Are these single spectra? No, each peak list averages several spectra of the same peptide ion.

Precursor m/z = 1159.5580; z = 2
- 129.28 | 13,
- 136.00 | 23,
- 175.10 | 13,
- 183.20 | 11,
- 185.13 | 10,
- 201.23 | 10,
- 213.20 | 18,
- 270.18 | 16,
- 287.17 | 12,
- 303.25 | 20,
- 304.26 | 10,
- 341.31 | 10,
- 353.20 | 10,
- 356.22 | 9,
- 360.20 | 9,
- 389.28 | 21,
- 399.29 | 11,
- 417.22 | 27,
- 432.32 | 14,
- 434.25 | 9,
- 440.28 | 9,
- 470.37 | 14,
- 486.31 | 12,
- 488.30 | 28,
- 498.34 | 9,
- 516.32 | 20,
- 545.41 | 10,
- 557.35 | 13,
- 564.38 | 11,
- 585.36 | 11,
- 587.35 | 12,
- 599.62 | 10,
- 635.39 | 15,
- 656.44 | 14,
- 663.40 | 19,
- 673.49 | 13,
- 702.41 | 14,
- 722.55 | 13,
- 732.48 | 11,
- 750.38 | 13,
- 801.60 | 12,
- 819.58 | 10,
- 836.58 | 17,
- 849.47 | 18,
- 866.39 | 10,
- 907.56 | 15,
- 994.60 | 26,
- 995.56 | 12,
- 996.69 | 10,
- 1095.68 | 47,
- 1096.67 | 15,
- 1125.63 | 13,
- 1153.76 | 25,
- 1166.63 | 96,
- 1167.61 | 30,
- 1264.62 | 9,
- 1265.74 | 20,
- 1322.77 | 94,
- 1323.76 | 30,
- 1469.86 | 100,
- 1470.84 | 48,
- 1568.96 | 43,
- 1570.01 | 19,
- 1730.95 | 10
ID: ADFPDGFVFGVATSAYQIEGAR
Estimated probability: 0.99
Alternative assignments: none
Modified residues: none
Molecular formula: C106H152N26O33
Matched intensity: 59%
Cleavages seen: 14 of 21
Residues whose order the peaks leave open: A1-F7, G20-A21
Fragment matches: y14 at 1469.86; y11 at 1166.63; y13 at 1322.77; y14 M+1 at 1470.84; y10 at 1095.68; y15 at 1568.96; y11 M+1 at 1167.61; y13 M+1 at 1323.76; y9 at 994.60; y3 at 303.25; y12 at 1265.74; y15 M+1 at 1570.01; b8 at 849.47; y7 at 836.58; y8 at 907.56; y10 M+1 at 1096.67; y6-NH3 at 656.44; y4 at 432.32; y6 at 673.49; b7 at 750.38; y1 at 175.10; y9 M+1 at 995.56; b7-H2O at 732.48; b6-H2O at 585.36; y7-NH3 at 819.58; y5 at 545.41

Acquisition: In terms of species, the sample is from Zea mays. Fragmentation was carried out by HCD. Expect fragment mass errors of up to 0.5 m/z.